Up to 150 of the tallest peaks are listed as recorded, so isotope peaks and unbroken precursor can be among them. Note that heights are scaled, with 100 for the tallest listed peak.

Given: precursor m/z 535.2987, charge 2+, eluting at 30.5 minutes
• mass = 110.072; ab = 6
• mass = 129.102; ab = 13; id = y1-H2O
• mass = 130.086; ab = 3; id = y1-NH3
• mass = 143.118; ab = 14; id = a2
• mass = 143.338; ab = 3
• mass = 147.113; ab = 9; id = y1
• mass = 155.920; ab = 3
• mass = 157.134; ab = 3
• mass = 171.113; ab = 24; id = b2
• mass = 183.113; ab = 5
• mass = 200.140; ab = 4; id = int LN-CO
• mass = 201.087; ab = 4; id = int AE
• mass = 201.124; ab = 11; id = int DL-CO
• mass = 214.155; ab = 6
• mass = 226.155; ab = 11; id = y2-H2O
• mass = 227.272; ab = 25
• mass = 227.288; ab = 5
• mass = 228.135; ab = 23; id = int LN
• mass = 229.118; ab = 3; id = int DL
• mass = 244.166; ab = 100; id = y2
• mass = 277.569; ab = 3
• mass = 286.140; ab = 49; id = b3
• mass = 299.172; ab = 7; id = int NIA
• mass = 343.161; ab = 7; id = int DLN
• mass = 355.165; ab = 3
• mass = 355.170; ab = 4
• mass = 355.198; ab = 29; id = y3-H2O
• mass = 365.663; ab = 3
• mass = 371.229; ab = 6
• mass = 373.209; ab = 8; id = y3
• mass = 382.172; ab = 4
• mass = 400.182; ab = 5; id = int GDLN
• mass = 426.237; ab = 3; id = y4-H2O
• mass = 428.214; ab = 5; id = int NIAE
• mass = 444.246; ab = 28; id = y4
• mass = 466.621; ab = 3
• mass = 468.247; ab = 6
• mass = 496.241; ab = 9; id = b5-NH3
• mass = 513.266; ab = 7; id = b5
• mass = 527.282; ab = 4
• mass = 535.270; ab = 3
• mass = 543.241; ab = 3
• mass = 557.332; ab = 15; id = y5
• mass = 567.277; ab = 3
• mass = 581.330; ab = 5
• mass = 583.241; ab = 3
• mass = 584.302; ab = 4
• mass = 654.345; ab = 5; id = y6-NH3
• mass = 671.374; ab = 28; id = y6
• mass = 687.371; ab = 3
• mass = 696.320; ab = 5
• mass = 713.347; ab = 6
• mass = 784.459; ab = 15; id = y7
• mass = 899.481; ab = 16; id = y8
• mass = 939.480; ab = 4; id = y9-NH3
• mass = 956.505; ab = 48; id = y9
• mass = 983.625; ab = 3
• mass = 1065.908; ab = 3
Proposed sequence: LGDLNIAEPK
Confidence: confident
Modifications: none
Monoisotopic mass: 1068.5815 Da
Intensity explained: 79%
Cleavages seen: 9 of 9
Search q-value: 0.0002
Peptide ends: one end was not made by the enzyme

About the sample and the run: Proteolytic enzyme: trypsin. Fragmented by HCD.